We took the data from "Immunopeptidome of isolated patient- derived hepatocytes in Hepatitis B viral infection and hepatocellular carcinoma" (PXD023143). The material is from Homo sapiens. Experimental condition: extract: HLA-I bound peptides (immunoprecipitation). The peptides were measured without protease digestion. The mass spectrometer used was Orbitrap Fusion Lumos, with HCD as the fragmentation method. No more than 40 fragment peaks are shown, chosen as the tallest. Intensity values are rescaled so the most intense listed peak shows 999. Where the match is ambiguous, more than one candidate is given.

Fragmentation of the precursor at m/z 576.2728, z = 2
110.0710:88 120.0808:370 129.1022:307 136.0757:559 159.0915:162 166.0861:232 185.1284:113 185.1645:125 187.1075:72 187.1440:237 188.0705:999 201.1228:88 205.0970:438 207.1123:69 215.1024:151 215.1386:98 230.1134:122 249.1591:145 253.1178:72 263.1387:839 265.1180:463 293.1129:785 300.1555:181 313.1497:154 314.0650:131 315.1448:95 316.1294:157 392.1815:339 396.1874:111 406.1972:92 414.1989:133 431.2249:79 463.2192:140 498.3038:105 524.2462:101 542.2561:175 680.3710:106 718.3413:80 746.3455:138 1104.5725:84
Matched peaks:
Y immonium 136.0757
W immonium 159.0915
y1 205.0970
a2 265.1180
b2 293.1129
PTN internal 313.1497
y2-H2O 315.1448
y2-NH3 316.1294
b3 406.1972
PTNT internal 414.1989
PTNTQ internal 542.2561
b6 718.3413
y6 746.3455
ID: YELPTNTQW
Confidence: firm
Lower-ranked matches: none in contention
Formula: C53H74N12O17 | Calculated mass: 1150.5295 Da | Precursor error: +1.4 ppm | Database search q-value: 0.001 | Protein: Protein transport protein Sec31A (SEC31A, O94979) | Location: 297-305 | Organism: Homo sapiens | Precursor neutral mass: 1150.531 Da